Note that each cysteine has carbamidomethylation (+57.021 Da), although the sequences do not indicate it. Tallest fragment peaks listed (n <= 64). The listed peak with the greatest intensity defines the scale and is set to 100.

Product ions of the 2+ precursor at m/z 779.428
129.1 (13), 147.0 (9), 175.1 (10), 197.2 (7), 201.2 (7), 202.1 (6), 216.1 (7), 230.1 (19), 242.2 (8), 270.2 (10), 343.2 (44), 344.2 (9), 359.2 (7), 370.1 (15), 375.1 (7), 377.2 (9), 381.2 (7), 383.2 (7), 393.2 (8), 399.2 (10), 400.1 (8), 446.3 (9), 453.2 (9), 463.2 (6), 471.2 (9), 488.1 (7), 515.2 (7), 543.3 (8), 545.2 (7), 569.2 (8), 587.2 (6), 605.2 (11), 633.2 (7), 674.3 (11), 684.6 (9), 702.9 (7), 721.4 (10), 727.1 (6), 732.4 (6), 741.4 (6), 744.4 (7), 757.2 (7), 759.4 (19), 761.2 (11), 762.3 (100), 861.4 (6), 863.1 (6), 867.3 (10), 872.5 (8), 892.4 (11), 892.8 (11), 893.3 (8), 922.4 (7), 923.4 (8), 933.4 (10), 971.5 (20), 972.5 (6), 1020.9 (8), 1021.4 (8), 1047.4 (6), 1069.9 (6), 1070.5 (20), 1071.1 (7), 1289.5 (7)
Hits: {"SNSQAVVLSESIPVK": "confident"}
Mods: none
Theoretical neutral mass: 1556.8410 Da
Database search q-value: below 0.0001
Protein: Histidine biosynthesis bifunctional protein HisIE (hisI, Q111A0)
Residues: 2-16
Organism: Trichodesmium erythraeum
Measured neutral mass: 1556.841 Da
Residues the ladder does not order: S1-A5, S9-E10, S11-I12, P13-V14
Fragment ions: {"y3": 343.2, "y10": 1070.5, "y9": 971.5, "y7": 759.4, "y1-18": 129.1, "b4-18": 399.2, "y1": 147.0, "b5-17": 471.2, "y5": 543.3, "y8": 872.5, "b6-18": 569.2, "b5": 488.1, "b6": 587.2, "y9 isotope": 972.5, "y7-18": 741.4}

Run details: The material is from Trichodesmium erythraeum IMS101. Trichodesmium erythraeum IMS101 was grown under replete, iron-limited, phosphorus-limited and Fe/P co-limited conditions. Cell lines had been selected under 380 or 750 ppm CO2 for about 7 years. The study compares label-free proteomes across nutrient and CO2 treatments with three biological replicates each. The peptides result from digestion with trypsin. The peptides were measured on Orbitrap Fusion. MS2 resolution: low (0.5 m/z tolerance).